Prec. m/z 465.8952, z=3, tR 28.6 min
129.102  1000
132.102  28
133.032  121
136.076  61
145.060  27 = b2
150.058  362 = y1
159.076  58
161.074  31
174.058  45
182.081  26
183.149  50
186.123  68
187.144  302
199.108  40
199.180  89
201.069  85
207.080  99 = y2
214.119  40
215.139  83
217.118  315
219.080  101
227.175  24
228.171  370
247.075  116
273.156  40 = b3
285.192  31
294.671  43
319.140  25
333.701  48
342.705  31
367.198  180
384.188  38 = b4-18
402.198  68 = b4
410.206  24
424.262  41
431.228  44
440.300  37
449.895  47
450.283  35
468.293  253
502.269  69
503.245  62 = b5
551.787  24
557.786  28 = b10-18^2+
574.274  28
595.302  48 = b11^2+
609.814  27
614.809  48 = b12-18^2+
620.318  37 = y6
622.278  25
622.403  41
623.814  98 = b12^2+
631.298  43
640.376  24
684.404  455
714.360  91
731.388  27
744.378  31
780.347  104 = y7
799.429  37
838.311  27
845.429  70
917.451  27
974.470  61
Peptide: SGKETIC(cam)RVTGGM - 0.99
Mods: carbamidomethylation on C7; Molecular formula: C55H98N18O20S2; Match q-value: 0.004; Protein match: Small ribosomal subunit protein uS11 (RPS14, P62263); Location: 48-60; Organism: Homo sapiens; Neutral mass: 1394.664 Da; Order not fixed by the main ion series: S1-G2, R8-G11

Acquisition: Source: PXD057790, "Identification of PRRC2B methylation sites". The sample was taken from Homo sapiens. Proteins were subjected to digestion with chymotrypsin. How were the spectra acquired? On Q Exactive, using HCD.